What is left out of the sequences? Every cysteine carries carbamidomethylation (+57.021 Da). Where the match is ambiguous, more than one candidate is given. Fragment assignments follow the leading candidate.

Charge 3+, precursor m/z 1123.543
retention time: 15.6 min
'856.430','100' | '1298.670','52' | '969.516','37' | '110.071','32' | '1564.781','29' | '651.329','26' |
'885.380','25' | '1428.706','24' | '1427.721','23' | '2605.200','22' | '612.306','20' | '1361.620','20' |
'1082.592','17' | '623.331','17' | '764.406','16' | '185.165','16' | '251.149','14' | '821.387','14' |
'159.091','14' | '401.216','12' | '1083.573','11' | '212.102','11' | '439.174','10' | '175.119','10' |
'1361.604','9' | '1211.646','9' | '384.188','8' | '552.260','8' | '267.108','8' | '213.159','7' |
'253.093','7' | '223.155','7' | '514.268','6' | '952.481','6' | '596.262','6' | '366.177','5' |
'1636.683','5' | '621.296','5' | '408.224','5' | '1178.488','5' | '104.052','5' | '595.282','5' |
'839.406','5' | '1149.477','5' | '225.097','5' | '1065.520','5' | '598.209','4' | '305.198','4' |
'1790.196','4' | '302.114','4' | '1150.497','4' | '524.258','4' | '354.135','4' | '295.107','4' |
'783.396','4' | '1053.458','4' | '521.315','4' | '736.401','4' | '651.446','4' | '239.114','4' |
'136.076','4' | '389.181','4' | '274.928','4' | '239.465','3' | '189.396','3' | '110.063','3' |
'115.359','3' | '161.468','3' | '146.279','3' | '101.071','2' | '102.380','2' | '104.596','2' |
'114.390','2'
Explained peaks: 175.119 (y1 +R) | 401.216 (y3 +PE) | 612.306 (y5 +PN) | 856.430 (y7 +PF) | 969.516 (y8 +L) | 1082.592 (y9 +I) | 1211.646 (y10 +E) | 1298.670 (y11 +S) | 1427.721 (y12 +E) | 1564.781 (y13 +H) | 2605.200 (y22) | 213.159 (b2 +VI) | 514.268 (b4 +WD) | 651.329 (b5 +H) | 764.406 (b6 +L) | 952.481 (b8 +ST) | 1361.620 (b11 +MYD) | 384.188 (y3-NH3) | 595.282 (y5-NH3) | 839.406 (y7-NH3) | 1065.520 (b9-H2O) | 185.165 (a2) | 623.331 (a5) | 212.102 (int(PN)) | 223.155 (int(HL-CO)) | 225.097 (int(DH-CO)) | 239.114 (int(HE-CO)) | 251.149 (int(HL)) | 253.093 (int(DH)) | 267.108 (int(HE)) | 302.114 (int(WD)) | 366.177 (int(DHL)) | 439.174 (int(WDH)) | 552.260 (int(IWDH)) | 101.071 (imm Q) | 104.052 (imm M) | 110.071 (imm H) | 136.076 (imm Y) | 159.091 (imm W)
Shortlist: {"VIWDHLSTMYDMQALHESEILPFPNPER": "99%"}
Mods: none
Elemental formula: C152H226N38O45S2
Theoretical neutral mass: 3367.6006 Da
Backbone bonds with an ion: 16 of 27
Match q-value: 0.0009
Observed mass: 3367.607 Da

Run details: Cell line proteomes, likely fractionated for deep coverage and in part stable isotope labelled; LC-MS/MS on Orbitrap Fusion Lumos; reprocessed with MaxQuant. Peptides were produced with trypsin as the protease. Instrument of acquisition: Orbitrap Fusion Lumos.